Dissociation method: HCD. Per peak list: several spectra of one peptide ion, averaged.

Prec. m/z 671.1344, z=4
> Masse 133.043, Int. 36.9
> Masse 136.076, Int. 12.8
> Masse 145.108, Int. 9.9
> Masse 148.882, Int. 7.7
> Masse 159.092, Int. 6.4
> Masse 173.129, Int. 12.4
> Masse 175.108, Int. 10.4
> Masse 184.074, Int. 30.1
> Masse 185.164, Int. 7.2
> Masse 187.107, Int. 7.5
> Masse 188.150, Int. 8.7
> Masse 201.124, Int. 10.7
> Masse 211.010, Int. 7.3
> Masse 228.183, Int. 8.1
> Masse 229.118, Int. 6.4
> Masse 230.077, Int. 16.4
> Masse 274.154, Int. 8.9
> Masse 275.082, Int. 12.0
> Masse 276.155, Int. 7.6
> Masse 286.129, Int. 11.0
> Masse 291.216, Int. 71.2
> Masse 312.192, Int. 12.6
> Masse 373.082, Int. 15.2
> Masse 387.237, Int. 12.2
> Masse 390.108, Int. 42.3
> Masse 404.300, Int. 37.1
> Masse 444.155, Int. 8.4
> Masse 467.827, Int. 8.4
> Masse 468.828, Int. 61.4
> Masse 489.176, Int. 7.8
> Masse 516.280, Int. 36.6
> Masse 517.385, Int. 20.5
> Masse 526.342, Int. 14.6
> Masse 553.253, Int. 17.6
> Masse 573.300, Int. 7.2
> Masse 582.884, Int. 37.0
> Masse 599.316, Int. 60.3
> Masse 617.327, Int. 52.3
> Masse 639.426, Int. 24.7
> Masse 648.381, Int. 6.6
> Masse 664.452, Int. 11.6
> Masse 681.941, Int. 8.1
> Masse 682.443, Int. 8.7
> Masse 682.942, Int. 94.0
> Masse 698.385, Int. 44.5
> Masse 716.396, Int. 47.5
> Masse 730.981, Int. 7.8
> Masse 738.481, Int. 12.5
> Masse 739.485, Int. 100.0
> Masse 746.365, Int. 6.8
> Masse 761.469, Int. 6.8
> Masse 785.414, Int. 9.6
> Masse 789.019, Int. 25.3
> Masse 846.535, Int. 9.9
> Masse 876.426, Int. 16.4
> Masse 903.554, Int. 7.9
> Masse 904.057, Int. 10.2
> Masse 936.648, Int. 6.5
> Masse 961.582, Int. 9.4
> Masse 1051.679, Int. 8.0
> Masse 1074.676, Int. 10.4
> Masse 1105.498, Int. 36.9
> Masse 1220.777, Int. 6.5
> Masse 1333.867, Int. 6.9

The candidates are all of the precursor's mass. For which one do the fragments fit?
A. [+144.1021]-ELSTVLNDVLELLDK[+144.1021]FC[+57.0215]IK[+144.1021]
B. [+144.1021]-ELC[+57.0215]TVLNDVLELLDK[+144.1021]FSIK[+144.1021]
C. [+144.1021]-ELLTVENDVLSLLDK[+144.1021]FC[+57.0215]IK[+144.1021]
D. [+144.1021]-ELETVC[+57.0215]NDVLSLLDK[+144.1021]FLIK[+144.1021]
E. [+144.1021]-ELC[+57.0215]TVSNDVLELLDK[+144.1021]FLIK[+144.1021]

Answer: D ([+144.1021]-ELETVC[+57.0215]NDVLSLLDK[+144.1021]FLIK[+144.1021]).

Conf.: 0.99
Identified fragments:
739.485,y10++
682.942,y9++
291.216,y1
468.828,y5++
599.316,b4-H2O
617.327,b4
716.396,b5
698.385,b5-H2O
390.108,C[+57.0215]ND internal
404.300,y2
582.884,y7++
1105.498,b8
133.043,C(cam) immonium
516.280,b3
789.019,y11++
639.426,y8++
517.385,y3
230.077,ND internal
876.426,b6
526.342,y6++
173.129,TV-CO internal
387.237,b2
275.082,C[+57.0215]N internal
664.452,y4
201.124,TV internal
904.057,y13++ 13C
145.108,intact tag
846.535,y12++
274.154,b1
1051.679,y6
903.554,y13++
489.176,VC[+57.0215]ND internal
648.381,LDK[+144.1021]F internal
936.648,y5
229.118,LD internal